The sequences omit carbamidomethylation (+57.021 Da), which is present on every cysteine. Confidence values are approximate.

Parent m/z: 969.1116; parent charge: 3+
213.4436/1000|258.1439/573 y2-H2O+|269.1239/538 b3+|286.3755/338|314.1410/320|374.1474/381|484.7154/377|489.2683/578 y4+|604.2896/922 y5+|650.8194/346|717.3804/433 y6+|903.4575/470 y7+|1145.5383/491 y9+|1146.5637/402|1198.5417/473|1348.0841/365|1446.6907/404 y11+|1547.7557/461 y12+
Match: NPGNQAAYEHFETMK(ac)NQWIDNVEK - good
Monoisotopic mass: 2904.3137 Da; Share of listed intensity explained: 55%; Bond coverage: 8 of 23; Protein match: Vinculin (VCL, P18206); Residues: 685-708; Species: Homo sapiens

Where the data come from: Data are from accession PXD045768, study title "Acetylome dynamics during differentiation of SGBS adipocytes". organism=Homo sapiens. Protein cleavage by trypsin. Instrument | Q Exactive HF.